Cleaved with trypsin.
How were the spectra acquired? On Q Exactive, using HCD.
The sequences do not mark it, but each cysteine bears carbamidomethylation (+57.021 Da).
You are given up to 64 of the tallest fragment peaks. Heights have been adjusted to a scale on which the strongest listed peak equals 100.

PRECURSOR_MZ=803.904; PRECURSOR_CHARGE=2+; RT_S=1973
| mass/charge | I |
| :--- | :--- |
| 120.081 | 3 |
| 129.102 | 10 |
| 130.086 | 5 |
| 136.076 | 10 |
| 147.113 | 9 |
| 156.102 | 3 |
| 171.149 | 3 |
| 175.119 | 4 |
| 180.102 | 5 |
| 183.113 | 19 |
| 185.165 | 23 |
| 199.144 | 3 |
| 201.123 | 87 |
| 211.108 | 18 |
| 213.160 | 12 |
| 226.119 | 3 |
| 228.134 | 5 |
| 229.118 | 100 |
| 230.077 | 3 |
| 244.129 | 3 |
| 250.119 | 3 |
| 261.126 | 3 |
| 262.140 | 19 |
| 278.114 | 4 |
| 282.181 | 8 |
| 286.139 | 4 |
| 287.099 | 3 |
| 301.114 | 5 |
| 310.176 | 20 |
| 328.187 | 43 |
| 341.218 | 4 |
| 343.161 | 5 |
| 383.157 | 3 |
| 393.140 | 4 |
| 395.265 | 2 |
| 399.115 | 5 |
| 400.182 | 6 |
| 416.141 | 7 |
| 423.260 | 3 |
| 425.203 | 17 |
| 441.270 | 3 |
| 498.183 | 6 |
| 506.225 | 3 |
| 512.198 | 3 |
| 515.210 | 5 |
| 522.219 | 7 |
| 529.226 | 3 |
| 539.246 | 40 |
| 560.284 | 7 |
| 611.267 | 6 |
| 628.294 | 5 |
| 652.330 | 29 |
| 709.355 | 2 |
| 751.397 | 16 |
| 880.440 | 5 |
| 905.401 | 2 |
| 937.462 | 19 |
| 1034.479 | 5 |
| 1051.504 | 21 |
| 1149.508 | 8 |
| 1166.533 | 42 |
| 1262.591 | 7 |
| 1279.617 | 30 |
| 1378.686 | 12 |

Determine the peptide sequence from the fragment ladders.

The neutral mass calculated from the precursor m/z 803.904 and charge 2+ is 1605.793 Da.

y series (read from the C-terminus; start 19.018, water plus a proton):
y1 147.113: +128.095 = K
y2 262.140: +115.027 = D
y3 425.203: +163.063 = Y
y4 539.246: +114.043 = N
y5 652.330: +113.084 = L/I
y6 751.397: +99.067 = V
y7 880.440: +129.043 = E
y8 937.462: +57.022 = G
y9 1051.504: +114.042 = N
y10 1166.533: +115.029 = D
y11 1279.617: +113.084 = L/I
y12 1378.686: +99.069 = V
From the final y ion to the whole peptide (MH+): 228.11 = a gap consistent with D + L/I, or E + V

Reading the b ions from the N-terminus, with a proton (1.007) as the start:
b2 229.118: +228.111 = a gap consistent with D + L/I, or E + V, or M + P
b3 328.187: +99.069 = V
b4 441.270: +113.083 = L/I

That gives [gap 228.111]VLDNGEVLNYDK; these steps do not settle the rest. Each L may be isoleucine.

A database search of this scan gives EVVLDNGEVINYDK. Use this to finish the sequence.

EV weighs 228.111, for the gap of 228.111.
Its calculated mass is 1605.789 Da, and the precursor gives 1605.793.

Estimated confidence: 99%
Identified fragments: 129.102: y1-H2O | 130.086: y1-NH3 | 136.076: Imm-Y | 147.113: y1 | 171.149: internal VV-CO | 185.165: internal VL-CO | 199.144: internal VV | 201.123: a2 | 211.108: b2-H2O | 213.160: internal VL | 228.134: internal IN | 229.118: b2 | 230.077: internal DN | 244.129: y2-H2O | 250.119: internal NY-CO | 262.140: y2 | 278.114: internal NY | 286.139: internal GEV | 287.099: internal DNG | 301.114: internal NGE | 310.176: b3-H2O | 328.187: b3 | 343.161: internal LDN | 393.140: internal NYD | 400.182: internal LDNG | 416.141: internal DNGE | 423.260: b4-H2O | 425.203: y3 | 441.270: b4 | 506.225: internal INYD | 522.219: y4-NH3 | 539.246: y4 | 652.330: y5 | 709.355: b7-H2O | 751.397: y6 | 880.440: y7 | 937.462: y8 | 1034.479: y9-NH3 | 1051.504: y9 | 1149.508: y10-NH3 | 1166.533: y10 | 1262.591: y11-NH3 | 1279.617: y11 | 1378.686: y12